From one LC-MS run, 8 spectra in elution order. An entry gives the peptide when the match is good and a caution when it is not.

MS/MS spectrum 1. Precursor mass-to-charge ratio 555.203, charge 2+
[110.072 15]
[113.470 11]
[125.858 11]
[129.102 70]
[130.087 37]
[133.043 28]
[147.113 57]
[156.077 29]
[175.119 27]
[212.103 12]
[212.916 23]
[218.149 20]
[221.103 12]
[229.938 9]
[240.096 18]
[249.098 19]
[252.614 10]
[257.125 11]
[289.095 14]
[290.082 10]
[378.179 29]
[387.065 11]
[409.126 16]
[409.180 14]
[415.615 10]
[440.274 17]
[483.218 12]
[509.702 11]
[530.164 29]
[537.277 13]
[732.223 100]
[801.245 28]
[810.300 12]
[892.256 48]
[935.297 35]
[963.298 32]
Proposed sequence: C[Pyro-carbamidomethyl]RDDSDC[Carbamidomethyl]AK
Certainty: 0.70
Fragment matches:
[110.072 15] = none
[113.470 11] = none
[125.858 11] = none
[129.102 70] = y1-H2O
[130.087 37] = y1-NH3
[133.043 28] = Imm-C(cam)
[147.113 57] = y1
[156.077 29] = none
[175.119 27] = none
[212.103 12] = none
[212.916 23] = none
[218.149 20] = y2
[221.103 12] = none
[229.938 9] = none
[240.096 18] = none
[249.098 19] = none
[252.614 10] = none
[257.125 11] = none
[289.095 14] = none
[290.082 10] = none
[378.179 29] = y3
[387.065 11] = none
[409.126 16] = none
[409.180 14] = none
[415.615 10] = none
[440.274 17] = none
[483.218 12] = none
[509.702 11] = none
[530.164 29] = b4
[537.277 13] = none
[732.223 100] = b6
[801.245 28] = none
[810.300 12] = y7
[892.256 48] = b7
[935.297 35] = a8
[963.298 32] = b8

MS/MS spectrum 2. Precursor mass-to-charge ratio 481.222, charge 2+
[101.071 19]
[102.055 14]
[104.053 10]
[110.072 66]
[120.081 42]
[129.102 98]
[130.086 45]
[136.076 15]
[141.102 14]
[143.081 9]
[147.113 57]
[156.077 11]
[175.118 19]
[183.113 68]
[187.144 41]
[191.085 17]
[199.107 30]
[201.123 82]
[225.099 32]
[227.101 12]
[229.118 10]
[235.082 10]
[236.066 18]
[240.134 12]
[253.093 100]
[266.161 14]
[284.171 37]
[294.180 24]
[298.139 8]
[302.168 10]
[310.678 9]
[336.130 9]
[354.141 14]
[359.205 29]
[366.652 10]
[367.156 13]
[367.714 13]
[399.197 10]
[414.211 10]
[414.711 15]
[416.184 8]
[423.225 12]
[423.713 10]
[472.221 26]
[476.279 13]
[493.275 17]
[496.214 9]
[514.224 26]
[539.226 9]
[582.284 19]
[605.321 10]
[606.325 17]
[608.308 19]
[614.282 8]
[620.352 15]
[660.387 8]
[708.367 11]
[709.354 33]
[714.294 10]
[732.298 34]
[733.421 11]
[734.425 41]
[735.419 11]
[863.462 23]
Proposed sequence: DHTNAQ[Deamidated]FK
Certainty: 0.75
Other contenders: DHTN[Deamidated]AQFK, 0.25
Fragment matches, taking the likeliest candidate:
[101.071 19] = none
[102.055 14] = none
[104.053 10] = none
[110.072 66] = Imm-H
[120.081 42] = Imm-F
[129.102 98] = y1-H2O
[130.086 45] = y1-NH3
[136.076 15] = none
[141.102 14] = none
[143.081 9] = none
[147.113 57] = y1
[156.077 11] = none
[175.118 19] = none
[183.113 68] = none
[187.144 41] = none
[191.085 17] = none
[199.107 30] = none
[201.123 82] = none
[225.099 32] = a2
[227.101 12] = none
[229.118 10] = none
[235.082 10] = b2-H2O
[236.066 18] = none
[240.134 12] = none
[253.093 100] = b2
[266.161 14] = none
[284.171 37] = none
[294.180 24] = y2
[298.139 8] = none
[302.168 10] = none
[310.678 9] = none
[336.130 9] = b3-H2O
[354.141 14] = b3
[359.205 29] = none
[366.652 10] = none
[367.156 13] = none
[367.714 13] = none
[399.197 10] = none
[414.211 10] = none
[414.711 15] = y7-H2O²⁺
[416.184 8] = none
[423.225 12] = y3
[423.713 10] = y7²⁺
[472.221 26] = parent-H2O²⁺
[476.279 13] = none
[493.275 17] = none
[496.214 9] = none
[514.224 26] = none
[539.226 9] = b5
[582.284 19] = none
[605.321 10] = none
[606.325 17] = none
[608.308 19] = y5
[614.282 8] = none
[620.352 15] = none
[660.387 8] = none
[708.367 11] = none
[709.354 33] = y6
[714.294 10] = none
[732.298 34] = none
[733.421 11] = none
[734.425 41] = none
[735.419 11] = none
[863.462 23] = none

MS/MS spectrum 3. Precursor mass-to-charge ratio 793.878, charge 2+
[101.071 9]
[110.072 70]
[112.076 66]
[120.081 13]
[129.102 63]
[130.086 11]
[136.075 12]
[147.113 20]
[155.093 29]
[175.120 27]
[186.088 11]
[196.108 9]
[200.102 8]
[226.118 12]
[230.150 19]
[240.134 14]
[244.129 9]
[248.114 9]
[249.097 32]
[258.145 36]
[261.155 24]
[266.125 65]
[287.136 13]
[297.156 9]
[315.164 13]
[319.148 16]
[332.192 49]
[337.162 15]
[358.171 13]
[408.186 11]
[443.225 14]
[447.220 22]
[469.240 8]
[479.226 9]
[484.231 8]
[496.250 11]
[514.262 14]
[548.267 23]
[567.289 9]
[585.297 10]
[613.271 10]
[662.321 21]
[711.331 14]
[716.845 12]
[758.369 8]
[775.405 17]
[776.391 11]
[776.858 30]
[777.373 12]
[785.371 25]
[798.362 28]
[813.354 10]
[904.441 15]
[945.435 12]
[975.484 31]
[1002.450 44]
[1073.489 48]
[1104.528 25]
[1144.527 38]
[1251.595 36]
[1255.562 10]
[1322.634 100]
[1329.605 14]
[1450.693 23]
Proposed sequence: K[Formyl]TGQAAGFSYTDANK
Certainty: 0.55
Other contenders: [Formyl]-KTGQAAGFSYTDANK, 0.30
Fragment matches, taking the likeliest candidate:
[101.071 9] = Imm-Q
[110.072 70] = none
[112.076 66] = none
[120.081 13] = Imm-F
[129.102 63] = a1
[130.086 11] = y1-NH3
[136.075 12] = Imm-Y
[147.113 20] = y1
[155.093 29] = none
[175.120 27] = none
[186.088 11] = internal-GQ
[196.108 9] = none
[200.102 8] = internal-QA
[226.118 12] = none
[230.150 19] = a2
[240.134 14] = b2-H2O
[244.129 9] = y2-NH3
[248.114 9] = none
[249.097 32] = none
[258.145 36] = b2
[261.155 24] = y2
[266.125 65] = none
[287.136 13] = internal-TGQ
[297.156 9] = b3-H2O
[315.164 13] = b3
[319.148 16] = none
[332.192 49] = y3
[337.162 15] = none
[358.171 13] = internal-TGQA
[408.186 11] = none
[443.225 14] = b4
[447.220 22] = y4
[469.240 8] = none
[479.226 9] = none
[484.231 8] = none
[496.250 11] = b5-H2O
[514.262 14] = b5
[548.267 23] = y5
[567.289 9] = b6-H2O
[585.297 10] = b6
[613.271 10] = none
[662.321 21] = none
[711.331 14] = y6
[716.845 12] = none
[758.369 8] = none
[775.405 17] = none
[776.391 11] = none
[776.858 30] = none
[777.373 12] = none
[785.371 25] = none
[798.362 28] = y7
[813.354 10] = none
[904.441 15] = none
[945.435 12] = y8
[975.484 31] = none
[1002.450 44] = y9
[1073.489 48] = y10
[1104.528 25] = none
[1144.527 38] = y11
[1251.595 36] = none
[1255.562 10] = b12
[1322.634 100] = none
[1329.605 14] = y13
[1450.693 23] = none

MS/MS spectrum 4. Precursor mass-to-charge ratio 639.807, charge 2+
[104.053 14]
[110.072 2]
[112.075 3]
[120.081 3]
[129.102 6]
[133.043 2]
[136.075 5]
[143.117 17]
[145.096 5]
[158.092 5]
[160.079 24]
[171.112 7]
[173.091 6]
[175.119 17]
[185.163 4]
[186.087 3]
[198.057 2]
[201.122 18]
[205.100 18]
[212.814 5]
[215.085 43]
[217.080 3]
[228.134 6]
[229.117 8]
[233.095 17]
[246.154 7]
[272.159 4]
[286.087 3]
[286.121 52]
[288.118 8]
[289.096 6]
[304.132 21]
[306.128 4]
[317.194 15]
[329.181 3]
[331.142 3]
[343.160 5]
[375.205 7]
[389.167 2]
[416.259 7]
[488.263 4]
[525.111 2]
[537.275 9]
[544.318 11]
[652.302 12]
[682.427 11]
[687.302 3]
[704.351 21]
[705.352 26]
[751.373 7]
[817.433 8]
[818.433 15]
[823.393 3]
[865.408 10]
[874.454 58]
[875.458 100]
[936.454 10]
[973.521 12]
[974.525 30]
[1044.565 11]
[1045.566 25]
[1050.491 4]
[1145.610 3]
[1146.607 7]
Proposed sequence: DLNANVN[Deamidated]SFQR
Certainty: 0.90
Fragment matches:
[104.053 14] = none
[110.072 2] = none
[112.075 3] = none
[120.081 3] = Imm-F
[129.102 6] = none
[133.043 2] = none
[136.075 5] = none
[143.117 17] = none
[145.096 5] = none
[158.092 5] = y1-NH3
[160.079 24] = none
[171.112 7] = none
[173.091 6] = none
[175.119 17] = y1
[185.163 4] = none
[186.087 3] = none
[198.057 2] = none
[201.122 18] = a2
[205.100 18] = none
[212.814 5] = none
[215.085 43] = none
[217.080 3] = none
[228.134 6] = none
[229.117 8] = b2
[233.095 17] = none
[246.154 7] = none
[272.159 4] = none
[286.087 3] = none
[286.121 52] = none
[288.118 8] = none
[289.096 6] = none
[304.132 21] = none
[306.128 4] = none
[317.194 15] = none
[329.181 3] = none
[331.142 3] = none
[343.160 5] = b3
[375.205 7] = none
[389.167 2] = none
[416.259 7] = none
[488.263 4] = none
[525.111 2] = none
[537.275 9] = y4
[544.318 11] = none
[652.302 12] = y5
[682.427 11] = none
[687.302 3] = none
[704.351 21] = none
[705.352 26] = none
[751.373 7] = y6
[817.433 8] = none
[818.433 15] = none
[823.393 3] = none
[865.408 10] = y7
[874.454 58] = none
[875.458 100] = none
[936.454 10] = y8
[973.521 12] = none
[974.525 30] = none
[1044.565 11] = none
[1045.566 25] = none
[1050.491 4] = y9
[1145.610 3] = none
[1146.607 7] = none

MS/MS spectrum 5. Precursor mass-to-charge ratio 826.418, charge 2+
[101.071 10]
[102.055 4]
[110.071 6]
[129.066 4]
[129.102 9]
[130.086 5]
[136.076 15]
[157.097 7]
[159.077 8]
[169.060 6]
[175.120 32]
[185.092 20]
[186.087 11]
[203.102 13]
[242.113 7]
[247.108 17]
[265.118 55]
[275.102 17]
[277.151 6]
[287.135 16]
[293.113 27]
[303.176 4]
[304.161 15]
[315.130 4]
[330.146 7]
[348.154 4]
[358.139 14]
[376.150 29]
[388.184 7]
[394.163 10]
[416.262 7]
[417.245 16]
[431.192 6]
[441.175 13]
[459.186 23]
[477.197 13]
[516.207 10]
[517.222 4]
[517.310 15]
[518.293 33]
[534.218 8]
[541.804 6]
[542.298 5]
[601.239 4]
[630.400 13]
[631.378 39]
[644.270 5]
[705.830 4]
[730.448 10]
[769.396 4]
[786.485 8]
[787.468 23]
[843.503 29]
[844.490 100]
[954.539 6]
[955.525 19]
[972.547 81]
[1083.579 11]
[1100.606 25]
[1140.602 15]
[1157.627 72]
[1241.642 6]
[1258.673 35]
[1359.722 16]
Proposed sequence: EYTTGQQGGVLTLQ[Deamidated]R
Certainty: 0.98
Fragment matches:
[101.071 10] = Imm-Q
[102.055 4] = a1
[110.071 6] = none
[129.066 4] = none
[129.102 9] = internal-GV-CO
[130.086 5] = none
[136.076 15] = Imm-Y
[157.097 7] = internal-GV
[159.077 8] = internal-TG
[169.060 6] = none
[175.120 32] = y1
[185.092 20] = internal-TT-H2O
[186.087 11] = internal-GQ
[203.102 13] = internal-TT
[242.113 7] = none
[247.108 17] = none
[265.118 55] = a2
[275.102 17] = b2-H2O
[277.151 6] = none
[287.135 16] = y2-NH3
[293.113 27] = b2
[303.176 4] = none
[304.161 15] = y2
[315.130 4] = none
[330.146 7] = none
[348.154 4] = none
[358.139 14] = none
[376.150 29] = b3-H2O
[388.184 7] = internal-TTGQ
[394.163 10] = b3
[416.262 7] = none
[417.245 16] = y3
[431.192 6] = none
[441.175 13] = none
[459.186 23] = none
[477.197 13] = b4-H2O
[516.207 10] = none
[517.222 4] = none
[517.310 15] = none
[518.293 33] = y4
[534.218 8] = b5-H2O
[541.804 6] = y10-H2O²⁺
[542.298 5] = y10-NH3²⁺
[601.239 4] = none
[630.400 13] = none
[631.378 39] = y5
[644.270 5] = none
[705.830 4] = none
[730.448 10] = y6
[769.396 4] = none
[786.485 8] = none
[787.468 23] = y7
[843.503 29] = none
[844.490 100] = y8
[954.539 6] = y9-H2O
[955.525 19] = y9-NH3
[972.547 81] = y9
[1083.579 11] = y10-NH3
[1100.606 25] = y10
[1140.602 15] = y11-NH3
[1157.627 72] = y11
[1241.642 6] = y12-NH3
[1258.673 35] = y12
[1359.722 16] = y13

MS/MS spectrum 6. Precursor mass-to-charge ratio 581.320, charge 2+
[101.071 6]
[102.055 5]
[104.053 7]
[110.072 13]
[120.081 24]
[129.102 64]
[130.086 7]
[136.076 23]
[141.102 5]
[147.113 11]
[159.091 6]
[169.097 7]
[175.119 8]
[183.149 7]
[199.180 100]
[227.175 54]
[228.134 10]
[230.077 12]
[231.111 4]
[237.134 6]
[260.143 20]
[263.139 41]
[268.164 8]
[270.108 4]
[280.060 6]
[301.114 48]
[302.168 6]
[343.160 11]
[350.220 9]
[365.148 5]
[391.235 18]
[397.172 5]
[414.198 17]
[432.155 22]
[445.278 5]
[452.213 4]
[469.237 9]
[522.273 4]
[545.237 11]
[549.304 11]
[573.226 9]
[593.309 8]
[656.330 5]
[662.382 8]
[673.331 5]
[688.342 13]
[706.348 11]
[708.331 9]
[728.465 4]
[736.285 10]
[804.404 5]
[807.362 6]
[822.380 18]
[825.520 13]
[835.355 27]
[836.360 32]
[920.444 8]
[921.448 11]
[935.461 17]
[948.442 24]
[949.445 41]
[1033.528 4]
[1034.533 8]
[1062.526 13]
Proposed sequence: LIINDAMKPF
Certainty: 0.99
Fragment matches:
[101.071 6] = none
[102.055 5] = none
[104.053 7] = Imm-M
[110.072 13] = none
[120.081 24] = Imm-F
[129.102 64] = none
[130.086 7] = none
[136.076 23] = none
[141.102 5] = none
[147.113 11] = none
[159.091 6] = none
[169.097 7] = none
[175.119 8] = none
[183.149 7] = none
[199.180 100] = a2
[227.175 54] = b2
[228.134 10] = none
[230.077 12] = none
[231.111 4] = none
[237.134 6] = none
[260.143 20] = none
[263.139 41] = y2
[268.164 8] = none
[270.108 4] = none
[280.060 6] = none
[301.114 48] = internal-NDA
[302.168 6] = none
[343.160 11] = internal-IND
[350.220 9] = none
[365.148 5] = none
[391.235 18] = y3
[397.172 5] = none
[414.198 17] = internal-INDA
[432.155 22] = internal-NDAM
[445.278 5] = none
[452.213 4] = none
[469.237 9] = none
[522.273 4] = y4
[545.237 11] = none
[549.304 11] = none
[573.226 9] = none
[593.309 8] = y5
[656.330 5] = none
[662.382 8] = none
[673.331 5] = none
[688.342 13] = none
[706.348 11] = none
[708.331 9] = y6
[728.465 4] = none
[736.285 10] = none
[804.404 5] = none
[807.362 6] = none
[822.380 18] = y7
[825.520 13] = none
[835.355 27] = none
[836.360 32] = none
[920.444 8] = none
[921.448 11] = none
[935.461 17] = y8
[948.442 24] = none
[949.445 41] = none
[1033.528 4] = none
[1034.533 8] = none
[1062.526 13] = none

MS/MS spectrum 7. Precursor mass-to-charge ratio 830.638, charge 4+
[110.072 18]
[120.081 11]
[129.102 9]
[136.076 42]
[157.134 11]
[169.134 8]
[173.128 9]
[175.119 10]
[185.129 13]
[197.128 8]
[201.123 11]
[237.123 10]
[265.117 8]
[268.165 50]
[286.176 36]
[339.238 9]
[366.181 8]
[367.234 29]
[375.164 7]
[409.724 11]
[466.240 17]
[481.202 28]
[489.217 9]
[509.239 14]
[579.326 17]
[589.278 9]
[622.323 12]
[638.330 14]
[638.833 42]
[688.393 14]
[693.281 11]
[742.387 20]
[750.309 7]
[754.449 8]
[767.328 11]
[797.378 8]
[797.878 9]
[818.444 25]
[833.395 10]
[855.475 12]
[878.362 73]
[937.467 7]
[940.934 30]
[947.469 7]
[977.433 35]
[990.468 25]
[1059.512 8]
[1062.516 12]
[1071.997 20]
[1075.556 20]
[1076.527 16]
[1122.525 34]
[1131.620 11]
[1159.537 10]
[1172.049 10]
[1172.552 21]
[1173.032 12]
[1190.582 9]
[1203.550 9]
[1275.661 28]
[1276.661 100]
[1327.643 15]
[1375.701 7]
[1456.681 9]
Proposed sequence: [Formyl]-SLHDPDGQVVTYVSEAHEHDGYLYLGSFR
Certainty: 0.70
Other contenders: S[Formyl]LHDPDGQVVTYVSEAHEHDGYLYLGSFR, 0.05
Fragment matches, taking the likeliest candidate:
[110.072 18] = Imm-H
[120.081 11] = Imm-F
[129.102 9] = none
[136.076 42] = Imm-Y
[157.134 11] = none
[169.134 8] = none
[173.128 9] = none
[175.119 10] = y1
[185.129 13] = none
[197.128 8] = none
[201.123 11] = a2
[237.123 10] = internal-TY-CO
[265.117 8] = internal-TY
[268.165 50] = none
[286.176 36] = none
[339.238 9] = none
[366.181 8] = b3
[367.234 29] = none
[375.164 7] = none
[409.724 11] = none
[466.240 17] = y4
[481.202 28] = b4
[489.217 9] = b9²⁺
[509.239 14] = none
[579.326 17] = y5
[589.278 9] = b11²⁺
[622.323 12] = none
[638.330 14] = none
[638.833 42] = none
[688.393 14] = none
[693.281 11] = b6
[742.387 20] = y6
[750.309 7] = b7
[754.449 8] = none
[767.328 11] = none
[797.378 8] = y13²⁺
[797.878 9] = y13²⁺ iso1
[818.444 25] = none
[833.395 10] = none
[855.475 12] = y7
[878.362 73] = b8
[937.467 7] = none
[940.934 30] = y16²⁺
[947.469 7] = none
[977.433 35] = b9
[990.468 25] = y17²⁺
[1059.512 8] = none
[1062.516 12] = none
[1071.997 20] = y18²⁺
[1075.556 20] = y9
[1076.527 16] = none
[1122.525 34] = y19²⁺
[1131.620 11] = none
[1159.537 10] = b11-H2O
[1172.049 10] = y20²⁺
[1172.552 21] = y20²⁺ iso1
[1173.032 12] = none
[1190.582 9] = y10
[1203.550 9] = none
[1275.661 28] = none
[1276.661 100] = none
[1327.643 15] = y11
[1375.701 7] = none
[1456.681 9] = y12

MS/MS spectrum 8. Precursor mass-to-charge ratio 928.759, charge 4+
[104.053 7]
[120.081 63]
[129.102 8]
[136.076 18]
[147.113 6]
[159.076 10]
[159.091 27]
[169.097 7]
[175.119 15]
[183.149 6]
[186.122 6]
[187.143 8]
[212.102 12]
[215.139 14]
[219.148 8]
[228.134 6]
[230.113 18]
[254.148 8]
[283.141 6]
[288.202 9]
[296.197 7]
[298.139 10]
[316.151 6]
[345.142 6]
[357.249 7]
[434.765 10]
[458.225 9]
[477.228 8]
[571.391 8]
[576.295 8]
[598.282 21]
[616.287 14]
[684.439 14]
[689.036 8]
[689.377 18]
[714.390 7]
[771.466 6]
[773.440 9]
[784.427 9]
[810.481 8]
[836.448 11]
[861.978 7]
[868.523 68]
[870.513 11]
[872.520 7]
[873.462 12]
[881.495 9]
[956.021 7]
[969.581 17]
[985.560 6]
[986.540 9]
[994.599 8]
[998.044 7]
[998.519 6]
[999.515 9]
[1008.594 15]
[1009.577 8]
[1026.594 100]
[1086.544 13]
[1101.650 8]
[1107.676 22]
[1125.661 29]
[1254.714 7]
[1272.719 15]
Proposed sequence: LTGADGTPPGFLLK[Carbamidomethyl]ALIGMTAGATGAFVGTPAEVALIR
Certainty: 0.30
Fragment matches:
[104.053 7] = Imm-M
[120.081 63] = Imm-F
[129.102 8] = none
[136.076 18] = none
[147.113 6] = none
[159.076 10] = internal-TG
[159.091 27] = none
[169.097 7] = internal-PA
[175.119 15] = y1
[183.149 6] = none
[186.122 6] = none
[187.143 8] = a2
[212.102 12] = internal-TGA-H2O
[215.139 14] = b2
[219.148 8] = none
[228.134 6] = none
[230.113 18] = internal-TGA
[254.148 8] = b3-H2O
[283.141 6] = none
[288.202 9] = y2
[296.197 7] = none
[298.139 10] = internal-PAE
[316.151 6] = none
[345.142 6] = internal-TGAD
[357.249 7] = none
[434.765 10] = y8²⁺
[458.225 9] = b5
[477.228 8] = none
[571.391 8] = y5
[576.295 8] = none
[598.282 21] = b7-H2O
[616.287 14] = b7
[684.439 14] = none
[689.036 8] = none
[689.377 18] = none
[714.390 7] = none
[771.466 6] = y7
[773.440 9] = none
[784.427 9] = none
[810.481 8] = none
[836.448 11] = none
[861.978 7] = none
[868.523 68] = y8
[870.513 11] = none
[872.520 7] = none
[873.462 12] = none
[881.495 9] = b18-H2O²⁺
[956.021 7] = b19²⁺
[969.581 17] = y9
[985.560 6] = none
[986.540 9] = none
[994.599 8] = none
[998.044 7] = b20-NH3²⁺
[998.519 6] = none
[999.515 9] = none
[1008.594 15] = y10-H2O
[1009.577 8] = y10-NH3
[1026.594 100] = y10
[1086.544 13] = none
[1101.650 8] = none
[1107.676 22] = none
[1125.661 29] = y11
[1254.714 7] = y12-H2O
[1272.719 15] = y12

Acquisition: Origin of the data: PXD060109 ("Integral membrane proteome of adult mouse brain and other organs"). organism=Mus musculus. Proteins were subjected to digestion with trypsin.